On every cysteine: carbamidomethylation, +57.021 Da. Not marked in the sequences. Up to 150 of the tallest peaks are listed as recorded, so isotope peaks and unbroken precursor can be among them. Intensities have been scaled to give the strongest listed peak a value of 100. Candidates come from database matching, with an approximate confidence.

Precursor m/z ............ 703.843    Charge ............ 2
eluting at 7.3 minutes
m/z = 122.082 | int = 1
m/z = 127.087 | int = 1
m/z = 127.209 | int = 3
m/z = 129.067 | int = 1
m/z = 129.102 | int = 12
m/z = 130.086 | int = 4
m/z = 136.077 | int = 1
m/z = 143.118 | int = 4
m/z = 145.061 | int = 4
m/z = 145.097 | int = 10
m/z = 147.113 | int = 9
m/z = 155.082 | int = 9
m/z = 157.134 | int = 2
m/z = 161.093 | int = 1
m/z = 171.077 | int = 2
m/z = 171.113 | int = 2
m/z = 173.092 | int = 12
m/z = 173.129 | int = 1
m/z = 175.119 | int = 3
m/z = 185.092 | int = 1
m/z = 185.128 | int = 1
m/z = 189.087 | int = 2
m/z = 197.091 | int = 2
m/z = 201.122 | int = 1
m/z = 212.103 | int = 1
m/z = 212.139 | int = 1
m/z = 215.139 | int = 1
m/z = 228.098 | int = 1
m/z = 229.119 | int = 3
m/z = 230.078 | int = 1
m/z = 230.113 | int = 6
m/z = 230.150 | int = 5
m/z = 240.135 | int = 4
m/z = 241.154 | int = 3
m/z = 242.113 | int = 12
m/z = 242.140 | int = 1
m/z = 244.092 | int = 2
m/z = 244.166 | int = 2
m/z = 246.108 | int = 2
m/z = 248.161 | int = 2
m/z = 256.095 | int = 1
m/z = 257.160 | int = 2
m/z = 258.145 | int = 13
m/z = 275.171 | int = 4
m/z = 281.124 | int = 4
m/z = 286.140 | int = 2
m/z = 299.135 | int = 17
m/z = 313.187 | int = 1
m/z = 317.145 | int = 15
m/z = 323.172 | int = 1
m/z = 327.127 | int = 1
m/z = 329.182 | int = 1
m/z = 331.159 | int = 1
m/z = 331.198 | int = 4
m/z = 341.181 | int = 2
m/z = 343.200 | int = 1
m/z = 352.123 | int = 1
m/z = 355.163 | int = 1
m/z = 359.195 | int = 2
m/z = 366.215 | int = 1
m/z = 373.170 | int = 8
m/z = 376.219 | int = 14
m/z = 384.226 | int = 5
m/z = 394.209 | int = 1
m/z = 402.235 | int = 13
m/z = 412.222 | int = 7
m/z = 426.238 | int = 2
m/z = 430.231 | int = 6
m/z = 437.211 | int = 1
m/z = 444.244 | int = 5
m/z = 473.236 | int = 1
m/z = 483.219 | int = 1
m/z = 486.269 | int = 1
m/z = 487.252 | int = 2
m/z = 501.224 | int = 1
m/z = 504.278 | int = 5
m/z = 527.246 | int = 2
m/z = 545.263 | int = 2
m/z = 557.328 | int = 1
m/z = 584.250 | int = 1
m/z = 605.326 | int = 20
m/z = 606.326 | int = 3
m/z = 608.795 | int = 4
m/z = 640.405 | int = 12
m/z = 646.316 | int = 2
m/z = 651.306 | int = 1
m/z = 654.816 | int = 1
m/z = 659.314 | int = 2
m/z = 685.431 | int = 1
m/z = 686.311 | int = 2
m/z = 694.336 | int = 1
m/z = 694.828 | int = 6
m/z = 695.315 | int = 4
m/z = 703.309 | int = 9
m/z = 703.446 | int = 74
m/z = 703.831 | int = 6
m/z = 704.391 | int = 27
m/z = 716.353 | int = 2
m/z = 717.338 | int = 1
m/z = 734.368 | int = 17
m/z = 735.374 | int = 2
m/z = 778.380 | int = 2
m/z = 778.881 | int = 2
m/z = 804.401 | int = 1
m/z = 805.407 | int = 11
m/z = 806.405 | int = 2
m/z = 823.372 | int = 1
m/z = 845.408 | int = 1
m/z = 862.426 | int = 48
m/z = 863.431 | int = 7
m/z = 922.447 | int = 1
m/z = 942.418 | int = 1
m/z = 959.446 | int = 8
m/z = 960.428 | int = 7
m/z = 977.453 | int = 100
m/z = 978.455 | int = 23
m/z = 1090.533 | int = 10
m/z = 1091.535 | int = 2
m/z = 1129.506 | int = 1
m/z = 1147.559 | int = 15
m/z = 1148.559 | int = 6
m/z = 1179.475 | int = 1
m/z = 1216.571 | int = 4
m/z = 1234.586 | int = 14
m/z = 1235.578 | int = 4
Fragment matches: 147.113 is y1, 275.171 is y2, 376.219 is y3, 504.278 is y4, 605.326 is y5, 734.368 is y6, 805.407 is y7, 862.426 is y8, 977.453 is y9, 1090.533 is y10, 1147.559 is y11, 1234.586 is y12, 173.092 is b2, 317.145 is b4, 430.231 is b5, 129.102 is y1-H2O, 130.086 is y1-NH3, 257.160 is y2-H2O, 258.145 is y2-NH3, 359.195 is y3-NH3, 486.269 is y4-H2O, 487.252 is y4-NH3, 716.353 is y6-H2O, 717.338 is y6-NH3, 845.408 is y8-NH3, 959.446 is y9-H2O, 960.428 is y9-NH3, 1216.571 is y12-H2O, 608.795 is y12-H2O²⁺, 659.314 is y13-H2O²⁺, 155.082 is b2-H2O, 242.113 is b3-H2O, 299.135 is b4-H2O, 412.222 is b5-H2O, 527.246 is b6-H2O, 145.097 is a2, 402.235 is a5, 129.067 is internal GA, 143.118 is internal GI-CO, 145.061 is internal SG, 161.093 is internal TS-CO, 171.077 is internal TS-H2O, 171.113 is internal GI, 189.087 is internal TS, 201.122 is internal IN[Deamidated]-CO, 212.103 is internal TQ-H2O, 228.098 is internal TSG-H2O, 229.119 is internal IN[Deamidated], 230.113 is internal TQ, 244.092 is internal N[Deamidated]GA, 246.108 is internal TSG, 286.140 is internal GIN[Deamidated], 331.159 is internal TQT, 373.170 is internal SGIN[Deamidated], 606.326 is y5 M+1, 735.374 is y6 M+1, 806.405 is y7 M+1, 863.431 is y8 M+1, 978.455 is y9 M+1, 1091.535 is y10 M+1, 1148.559 is y11 M+1
Call: ATSGIN[Deamidated]GAETQTQK
Estimated probability: 99%
Molecular formula: C56H95N17O25 | Calculated mass: 1405.6685 Da | Explained intensity: 68% | Stretches of unproven order: A1-T2

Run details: Peptides were produced with trypsin as the protease. Dissociation method: HCD.